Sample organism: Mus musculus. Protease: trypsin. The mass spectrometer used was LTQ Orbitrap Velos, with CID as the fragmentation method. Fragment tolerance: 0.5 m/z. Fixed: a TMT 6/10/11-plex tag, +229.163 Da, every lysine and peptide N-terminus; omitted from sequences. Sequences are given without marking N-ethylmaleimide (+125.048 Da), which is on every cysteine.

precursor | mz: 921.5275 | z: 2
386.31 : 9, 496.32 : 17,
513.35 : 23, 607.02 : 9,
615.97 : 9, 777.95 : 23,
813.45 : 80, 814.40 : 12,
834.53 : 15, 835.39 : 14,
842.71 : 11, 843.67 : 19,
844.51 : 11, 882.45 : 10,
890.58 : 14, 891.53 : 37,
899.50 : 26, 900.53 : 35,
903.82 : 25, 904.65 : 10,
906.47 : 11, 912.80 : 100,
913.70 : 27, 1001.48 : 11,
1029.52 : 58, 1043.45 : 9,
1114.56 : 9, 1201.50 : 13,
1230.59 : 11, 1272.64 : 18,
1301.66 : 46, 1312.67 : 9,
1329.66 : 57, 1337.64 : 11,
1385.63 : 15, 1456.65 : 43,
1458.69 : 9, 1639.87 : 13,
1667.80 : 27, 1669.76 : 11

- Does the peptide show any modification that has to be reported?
  No, none to report.

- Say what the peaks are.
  [(386.31, "b1"), (496.32, "y4-NH3"), (513.35, "y4"), (615.97, "b11 2+"), (777.95, "b14 2+"), (813.45, "y8"), (814.40, "y8 isotope"), (834.53, "b15 2+"), (882.45, "b7-H2O"), (900.53, "b7"), (912.80, "prec-H2O 2+"), (1029.52, "b8"), (1043.45, "y10"), (1114.56, "y11"), (1201.50, "y12"), (1230.59, "b11"), (1272.64, "y13"), (1301.66, "a12"), (1312.67, "b12-NH3"), (1329.66, "b12"), (1385.63, "y14"), (1456.65, "y15"), (1639.87, "a15"), (1667.80, "b15")]

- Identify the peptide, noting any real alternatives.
  RAIASATEGGSVPQIR (confidence 99%)

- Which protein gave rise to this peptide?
  Apoptosis-inducing factor 1, mitochondrial (Aifm1, Q9Z0X1), residues 111 to 126.

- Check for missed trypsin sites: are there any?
  It contains 1, located after R1.